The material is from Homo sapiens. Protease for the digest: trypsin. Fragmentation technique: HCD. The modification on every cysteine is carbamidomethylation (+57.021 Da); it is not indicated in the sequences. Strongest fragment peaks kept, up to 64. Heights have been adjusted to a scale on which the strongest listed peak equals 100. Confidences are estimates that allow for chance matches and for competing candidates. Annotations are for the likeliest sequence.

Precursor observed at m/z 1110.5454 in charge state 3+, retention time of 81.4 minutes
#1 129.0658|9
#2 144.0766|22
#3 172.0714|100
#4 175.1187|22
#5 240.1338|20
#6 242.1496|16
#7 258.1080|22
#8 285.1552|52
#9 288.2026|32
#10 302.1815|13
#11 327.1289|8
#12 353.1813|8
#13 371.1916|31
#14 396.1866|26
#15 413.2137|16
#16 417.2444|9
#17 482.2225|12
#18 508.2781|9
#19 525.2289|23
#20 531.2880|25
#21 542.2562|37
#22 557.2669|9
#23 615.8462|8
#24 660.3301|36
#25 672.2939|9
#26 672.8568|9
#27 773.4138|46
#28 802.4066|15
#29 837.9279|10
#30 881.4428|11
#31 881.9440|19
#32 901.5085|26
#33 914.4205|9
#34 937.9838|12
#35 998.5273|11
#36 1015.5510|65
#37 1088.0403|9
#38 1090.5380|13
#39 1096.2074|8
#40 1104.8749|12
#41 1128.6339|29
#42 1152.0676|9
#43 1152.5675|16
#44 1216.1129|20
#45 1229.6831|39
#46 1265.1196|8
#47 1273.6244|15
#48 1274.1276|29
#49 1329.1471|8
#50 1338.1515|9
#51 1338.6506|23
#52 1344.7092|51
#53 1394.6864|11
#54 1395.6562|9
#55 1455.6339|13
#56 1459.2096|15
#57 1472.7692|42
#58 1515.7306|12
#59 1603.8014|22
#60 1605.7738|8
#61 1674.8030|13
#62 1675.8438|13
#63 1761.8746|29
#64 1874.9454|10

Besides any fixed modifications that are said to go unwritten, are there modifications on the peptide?
Yes, carbamylation on the N-terminus.

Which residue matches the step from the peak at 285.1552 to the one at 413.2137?
The interval measures 128.0585 and matches glutamine (Q), residue mass 128.0586.

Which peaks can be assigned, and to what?
175.1187 y1
288.2026 y2
417.2444 y3
531.2880 y4
660.3301 y5
773.4138 y6
901.5085 y7
1015.5510 y8
508.2781 y8^2+
1128.6339 y9
1229.6831 y10
1344.7092 y11
672.8568 y11^2+
1472.7692 y12
1603.8014 y13
802.4066 y13^2+
837.9279 y14^2+
1761.8746 y15
881.4428 y15^2+
1874.9454 y16
937.9838 y16^2+
1088.0403 y19^2+
1152.0676 y20^2+
1216.1129 y21^2+
1273.6244 y22^2+
1338.1515 y23^2+
1394.6864 y24^2+
1459.2096 y25^2+
172.0714 b1
285.1552 b2
413.2137 b3
542.2562 b4
998.5273 y8-17
1265.1196 y22-17^2+
1329.1471 y23-18^2+
396.1866 b3-17
525.2289 b4-17
144.0766 a1
1104.8749 prec-17^3+
242.1496 LQ internal
258.1080 QE internal
353.1813 LQE-18 internal
371.1916 LQE internal
881.9440 y15^2+ isotope
1152.5675 y20^2+ isotope
1274.1276 y22^2+ isotope
1338.6506 y23^2+ isotope

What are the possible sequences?
[Carbamyl]-QLQELEDKQNADISAMQDTINKLENELR
Conf.: 99%

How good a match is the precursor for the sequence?
Referenced to the computed m/z of 1110.5474, the error is -1.8 ppm.

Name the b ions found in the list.
b1, b2, b3 and b4.

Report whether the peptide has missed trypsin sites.
Yes, 2; the enzyme did not cut after K8 and K22.